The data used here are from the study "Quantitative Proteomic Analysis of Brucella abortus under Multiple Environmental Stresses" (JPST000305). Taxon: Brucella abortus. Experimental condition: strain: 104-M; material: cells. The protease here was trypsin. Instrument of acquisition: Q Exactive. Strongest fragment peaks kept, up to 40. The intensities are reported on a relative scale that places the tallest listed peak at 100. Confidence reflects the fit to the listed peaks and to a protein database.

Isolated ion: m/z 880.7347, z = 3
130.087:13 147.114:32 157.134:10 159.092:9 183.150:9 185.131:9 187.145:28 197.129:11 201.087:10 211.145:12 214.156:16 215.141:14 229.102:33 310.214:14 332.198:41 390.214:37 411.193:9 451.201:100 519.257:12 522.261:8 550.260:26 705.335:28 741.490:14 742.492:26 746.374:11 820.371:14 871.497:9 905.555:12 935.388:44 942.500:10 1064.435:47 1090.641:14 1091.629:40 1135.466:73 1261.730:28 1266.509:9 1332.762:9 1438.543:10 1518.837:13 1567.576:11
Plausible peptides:
* LASDYPIVTIEDGMAEDDWEGWK | very high
PTMs: none | Calculated monoisotopic mass: 2639.1737 Da | Measured neutral mass: 2639.182 Da | Stretches of unproven order: L1-A2, S3-Y5, P6-I10, D12-G13, G21-W22
Fragment assignments: 1135.466: y9 | 1064.435: y8 | 935.388: y7 | 390.214: y3 | 147.114: y1 | 187.145: internal TI-CO | 705.335: y5 | 550.260: b5 | 820.371: y6 | 310.214: internal PIV | 215.141: internal TI | 130.087: y1-NH3 | 211.145: internal PI | 519.257: y4 | 1567.576: y13 | 197.129: internal TI-H2O | 157.134: a2 | 942.500: b9-H2O | 201.087: internal AE | 1438.543: y12 | 1266.509: y10 | 185.131: b2 | 159.092: Imm-W | 183.150: internal PI-CO